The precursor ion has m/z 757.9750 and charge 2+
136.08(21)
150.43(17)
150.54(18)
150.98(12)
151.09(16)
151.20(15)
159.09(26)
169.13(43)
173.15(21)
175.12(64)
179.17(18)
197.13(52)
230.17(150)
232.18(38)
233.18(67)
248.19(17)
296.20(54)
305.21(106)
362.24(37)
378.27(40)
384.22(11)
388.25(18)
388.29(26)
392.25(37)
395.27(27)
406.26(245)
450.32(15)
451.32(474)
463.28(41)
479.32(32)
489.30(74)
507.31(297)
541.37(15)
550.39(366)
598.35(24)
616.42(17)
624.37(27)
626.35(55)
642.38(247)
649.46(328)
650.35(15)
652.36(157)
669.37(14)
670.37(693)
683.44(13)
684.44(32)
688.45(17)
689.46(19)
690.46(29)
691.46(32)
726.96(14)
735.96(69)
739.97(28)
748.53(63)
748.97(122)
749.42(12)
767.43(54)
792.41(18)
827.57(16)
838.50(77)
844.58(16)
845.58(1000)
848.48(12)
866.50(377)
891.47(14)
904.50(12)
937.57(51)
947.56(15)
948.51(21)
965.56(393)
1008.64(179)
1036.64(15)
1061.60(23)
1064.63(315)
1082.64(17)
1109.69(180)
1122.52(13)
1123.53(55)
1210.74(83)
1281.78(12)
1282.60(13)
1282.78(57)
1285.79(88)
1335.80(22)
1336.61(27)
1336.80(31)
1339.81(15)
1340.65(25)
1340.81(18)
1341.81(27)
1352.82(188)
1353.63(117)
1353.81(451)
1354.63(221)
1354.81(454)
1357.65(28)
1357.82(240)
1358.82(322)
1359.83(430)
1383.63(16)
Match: (tmtpro)-TTYPVVVK(tmtpro)
Confidence in the match: 0.99
Chemical formula: C59[13C]14H121N11[15N]4O18
Calculated monoisotopic mass: 1513.9365 Da
Precursor mass error: -0.7 ppm
Matched intensity: 59%
Backbone bonds with an ion: 7 of 7
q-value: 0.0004
From protein: Synapsin-1 (Syn1, O88935)
Peptide ends: one end was not made by the enzyme
Order not shown by the fragments: none
Ions assigned: y1 = 451.32, y2 = 550.39, y3 = 649.46, y4 = 748.53, y5 = 845.58, y6 = 1008.64, y7 = 1109.69, b1 = 406.26, b2 = 507.31, b3 = 670.37, b4 = 767.43, b5 = 866.50, b6 = 965.56, b7 = 1064.63, b2-18 = 489.30, b3-18 = 652.36, b4-18 = 749.42, b5-18 = 848.48, b6-18 = 947.56, a1 = 378.27, a2 = 479.32, a3 = 642.38, a5 = 838.50, a6 = 937.57, a7 = 1036.64, precursor-18(2+) = 748.97, PV-28 internal = 169.13, PV internal = 197.13, PVV internal = 296.20, PVVV internal = 395.27, imm Y = 136.08, intact tag = 305.21

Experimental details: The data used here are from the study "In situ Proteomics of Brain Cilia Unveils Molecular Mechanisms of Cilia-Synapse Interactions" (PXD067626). The specimen is from Mus musculus. Conditions of this sample: extract: streptavidin-enriched biotinylated proteins; fraction: fraction 8. The protease used was trypsin. Fragmentation = HCD.